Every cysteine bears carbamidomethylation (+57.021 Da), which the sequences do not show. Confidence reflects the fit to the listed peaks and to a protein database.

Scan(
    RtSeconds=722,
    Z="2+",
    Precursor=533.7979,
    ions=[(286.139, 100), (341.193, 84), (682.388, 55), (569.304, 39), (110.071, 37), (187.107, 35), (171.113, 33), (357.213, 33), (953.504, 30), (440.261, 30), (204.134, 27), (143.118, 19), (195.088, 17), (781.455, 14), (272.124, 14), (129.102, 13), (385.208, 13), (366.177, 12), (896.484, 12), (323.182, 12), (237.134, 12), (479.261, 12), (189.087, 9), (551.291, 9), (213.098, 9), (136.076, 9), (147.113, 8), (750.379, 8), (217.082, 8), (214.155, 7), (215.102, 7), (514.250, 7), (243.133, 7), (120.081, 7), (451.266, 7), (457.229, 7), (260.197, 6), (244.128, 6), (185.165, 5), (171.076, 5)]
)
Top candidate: TSPVTLSPHK [leaning]; else TSPVLTSPHK [doubtful]
The order of two neighbouring residues is in doubt.
Neutral mass: 1065.581 Da
Peak identities, taking the likeliest candidate: 110.071 is immonium H, 129.102 is y1-H2O, 147.113 is y1, 171.076 is b2-H2O, 189.087 is b2, 286.139 is b3, 357.213 is a4, 385.208 is b4, 682.388 is y6, 781.455 is y7

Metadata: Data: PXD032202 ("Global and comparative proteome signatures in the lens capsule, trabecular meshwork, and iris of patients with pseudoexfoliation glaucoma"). Sample organism: Homo sapiens. Experimental condition: clinical group: pseudoexfoliation glaucoma. Protease used: trypsin. The peptide ions were fragmented by HCD; the mass spectrometer was Q Exactive.